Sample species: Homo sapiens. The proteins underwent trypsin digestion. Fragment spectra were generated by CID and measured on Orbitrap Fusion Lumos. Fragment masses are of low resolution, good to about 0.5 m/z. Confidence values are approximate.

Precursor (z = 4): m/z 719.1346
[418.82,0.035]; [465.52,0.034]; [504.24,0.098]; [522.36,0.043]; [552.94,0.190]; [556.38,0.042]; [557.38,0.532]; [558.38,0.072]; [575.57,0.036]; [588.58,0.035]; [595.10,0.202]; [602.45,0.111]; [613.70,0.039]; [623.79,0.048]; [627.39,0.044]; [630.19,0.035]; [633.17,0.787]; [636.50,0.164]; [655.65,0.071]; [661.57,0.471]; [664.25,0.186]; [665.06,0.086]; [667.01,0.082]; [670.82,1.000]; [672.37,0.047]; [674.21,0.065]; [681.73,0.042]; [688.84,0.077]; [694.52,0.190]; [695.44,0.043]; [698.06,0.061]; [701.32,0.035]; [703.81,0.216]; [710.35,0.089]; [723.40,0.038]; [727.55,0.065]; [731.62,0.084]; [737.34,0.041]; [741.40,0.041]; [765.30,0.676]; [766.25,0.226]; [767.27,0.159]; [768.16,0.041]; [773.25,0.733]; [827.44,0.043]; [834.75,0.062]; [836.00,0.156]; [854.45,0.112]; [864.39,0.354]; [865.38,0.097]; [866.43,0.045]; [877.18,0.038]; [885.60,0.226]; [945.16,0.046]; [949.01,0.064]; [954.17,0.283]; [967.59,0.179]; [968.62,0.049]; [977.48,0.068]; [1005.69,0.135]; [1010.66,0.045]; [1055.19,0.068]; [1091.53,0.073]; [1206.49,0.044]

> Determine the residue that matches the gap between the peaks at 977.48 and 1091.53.
For a gap of 114.05, the match is asparagine (N), with residue mass 114.04.

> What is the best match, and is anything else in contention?
(+229.16)-IVDPSLIHVEVVHDNLVTC(+57.02)GNSAR (confident)

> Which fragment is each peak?
504.24 y5 | 552.94 b8++ | 557.38 b3 | 558.38 b3 13C | 602.45 b9++ | 633.17 b15+++ | 636.50 y17+++ or b4-H2O | 664.25 y6 | 665.06 y6 13C | 667.01 b10++ | 670.82 b16+++ | 672.37 y12++ | 703.81 b17+++ | 723.40 b5-H2O | 741.40 b5 | 765.30 y7 | 773.25 y21+++ | 836.00 y15++ | 854.45 b6 | 864.39 y8 | 865.38 y8 13C | 885.60 y16++ | 949.01 b15++ | 954.17 y17++ | 967.59 b7 | 968.62 b7 13C | 977.48 y9 | 1005.69 b16++ | 1010.66 y18++ | 1055.19 b17++ | 1091.53 y10 | 1206.49 y11

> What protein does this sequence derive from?
Lysine-specific demethylase 3A (KDM3A, Q9Y4C1), residues 233 to 256.

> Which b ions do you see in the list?
b3, b5, b6, b7, b8, b9, b10, b15, b16 and b17.

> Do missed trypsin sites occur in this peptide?
Missed cleavages: none.

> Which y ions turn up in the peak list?
y5, y6, y7, y8, y9, y10, y11, y12, y15, y16, y17, y18 and y21.